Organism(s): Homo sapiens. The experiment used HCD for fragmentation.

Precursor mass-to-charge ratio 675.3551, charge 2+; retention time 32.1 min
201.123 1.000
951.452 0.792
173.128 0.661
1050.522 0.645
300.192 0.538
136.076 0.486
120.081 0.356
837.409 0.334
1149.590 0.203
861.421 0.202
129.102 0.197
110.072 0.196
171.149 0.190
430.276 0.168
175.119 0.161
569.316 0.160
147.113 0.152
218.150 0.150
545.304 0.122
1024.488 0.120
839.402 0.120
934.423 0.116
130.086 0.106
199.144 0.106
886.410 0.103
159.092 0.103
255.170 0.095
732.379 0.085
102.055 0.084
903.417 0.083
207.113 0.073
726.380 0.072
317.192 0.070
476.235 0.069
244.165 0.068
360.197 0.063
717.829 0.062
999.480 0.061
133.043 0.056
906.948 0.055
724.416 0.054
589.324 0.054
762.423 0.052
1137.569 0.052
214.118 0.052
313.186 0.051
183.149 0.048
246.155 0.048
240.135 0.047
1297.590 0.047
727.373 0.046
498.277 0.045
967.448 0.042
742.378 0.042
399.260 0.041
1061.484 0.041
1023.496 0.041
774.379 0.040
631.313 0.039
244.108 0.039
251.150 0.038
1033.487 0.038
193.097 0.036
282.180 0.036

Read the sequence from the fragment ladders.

Precursor neutral mass is 1348.696 Da (m/z 675.3551, charge state 2+).

Start at 19.018 (water plus a proton) and follow the y series from the C-terminus:
y1 175.119: +156.101 = R
y2 246.155: +71.036 = A
y3 317.192: +71.037 = A
y4 430.276: +113.084 = L/I
y5 545.304: +115.028 = D
y7 837.409: +292.105 = a gap, perhaps E + Y
y8 951.452: +114.043 = N
y9 1050.522: +99.070 = V
y10 1149.590: +99.068 = V
What remains between the final y ion and the whole peptide (MH+)? 200.11 = a gap, perhaps L/I + S, or T + V

b series | from N-terminus | start H+ (1.007):
b2 201.123: +200.116 = a gap, perhaps L/I + S, or T + V
b3 300.192: +99.069 = V
b4 399.260: +99.068 = V

The steps fix [gap 200.116]VVN[gap 292.105]DLAAR, where a mass stands for residues that they leave open. Each L may be isoleucine.

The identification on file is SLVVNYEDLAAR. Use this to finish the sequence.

Gap 200.116 -> SL (200.116)
Gap 292.105 -> YE (292.106)
Total: 1348.699 Da calculated, 1348.696 Da from the precursor.

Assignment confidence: high
Ion assignments: [(201.123, "b2"), (951.452, "y8"), (173.128, "a2"), (1050.522, "y9"), (300.192, "b3"), (136.076, "immonium Y"), (837.409, "y7"), (1149.590, "y10"), (171.149, "VV-CO internal"), (430.276, "y4"), (175.119, "y1"), (545.304, "y5"), (934.423, "y8-NH3"), (199.144, "VV internal"), (102.055, "immonium E"), (903.417, "b8-NH3"), (317.192, "y3"), (476.235, "y8++"), (214.118, "VN internal"), (313.186, "VVN internal"), (246.155, "y2"), (399.260, "b4"), (1033.487, "y9-NH3"), (282.180, "b3-H2O")]
Likely interfering peptide: RQNVAYEYLC[+57.0215]HLEEAK (3+), giving y1 147.113, y2 218.150, b4 498.277, b5 569.316, y6 726.380, b6 732.379, b7 861.421, y7 886.410, b8 1024.488, b9 1137.569, b10 1297.590